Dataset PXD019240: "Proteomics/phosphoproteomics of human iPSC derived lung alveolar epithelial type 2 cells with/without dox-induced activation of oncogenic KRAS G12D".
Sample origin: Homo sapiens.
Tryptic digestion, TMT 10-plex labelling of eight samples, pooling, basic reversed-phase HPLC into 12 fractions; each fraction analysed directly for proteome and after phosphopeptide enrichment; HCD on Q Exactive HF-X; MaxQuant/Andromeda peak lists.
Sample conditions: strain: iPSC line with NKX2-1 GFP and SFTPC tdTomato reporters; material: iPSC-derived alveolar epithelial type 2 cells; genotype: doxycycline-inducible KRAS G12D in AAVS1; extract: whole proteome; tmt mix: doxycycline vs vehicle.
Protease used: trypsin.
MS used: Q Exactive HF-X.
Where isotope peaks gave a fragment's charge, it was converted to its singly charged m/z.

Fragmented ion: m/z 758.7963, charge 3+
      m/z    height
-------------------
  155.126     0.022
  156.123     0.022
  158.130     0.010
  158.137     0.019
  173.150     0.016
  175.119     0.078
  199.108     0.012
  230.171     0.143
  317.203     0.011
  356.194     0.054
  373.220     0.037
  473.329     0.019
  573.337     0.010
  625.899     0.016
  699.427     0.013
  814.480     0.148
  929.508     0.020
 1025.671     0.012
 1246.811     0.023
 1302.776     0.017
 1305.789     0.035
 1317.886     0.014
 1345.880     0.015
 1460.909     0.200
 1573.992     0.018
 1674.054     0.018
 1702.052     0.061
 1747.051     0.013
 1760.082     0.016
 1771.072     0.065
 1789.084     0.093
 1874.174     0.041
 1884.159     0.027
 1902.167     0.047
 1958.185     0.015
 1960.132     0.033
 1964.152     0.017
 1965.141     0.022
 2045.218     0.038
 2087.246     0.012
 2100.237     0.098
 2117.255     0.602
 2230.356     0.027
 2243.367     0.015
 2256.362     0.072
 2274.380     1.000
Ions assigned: 175.12 is y1 +R, 373.22 is y3 +PT, 573.34 is y5 +SL, 814.48 is y7 +LQ, 929.51 is y8 +D, 1958.19 is y13, 317.20 is b1 +[+229.1629]-S, 1246.81 is b5, 1345.88 is b6 +V, 1460.91 is b7 +D, 1573.99 is b8 +L, 1702.05 is b9 +Q, 1789.08 is b10 +S, 1902.17 is b11 +L, 356.19 is y3-NH3, 1771.07 is b10-H2O, 1884.16 is b11-H2O, 1317.89 is a6, 1674.05 is a9, 1874.17 is a11, 2274.38 is precursor, 230.17 is whole tag
Shortlist:
#1 [+229.1629]-SSK[+229.1629]QK[+229.1629]VDLQSLPTR, 99%
Mods: a TMT 6/10/11-plex tag on the N-terminus, a TMT 6/10/11-plex tag on K3 and a TMT 6/10/11-plex tag on K5; Formula: C91[13C]12H179N24[15N]3O29; Theoretical neutral mass: 2273.3676 Da; Precursor mass error: -0.2 ppm; Bond coverage: 9 of 13; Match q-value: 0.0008; Source protein: Protein dpy-30 homolog (DPY30, Q9C005); Organism: Homo sapiens; Neutral mass: 2273.367 Da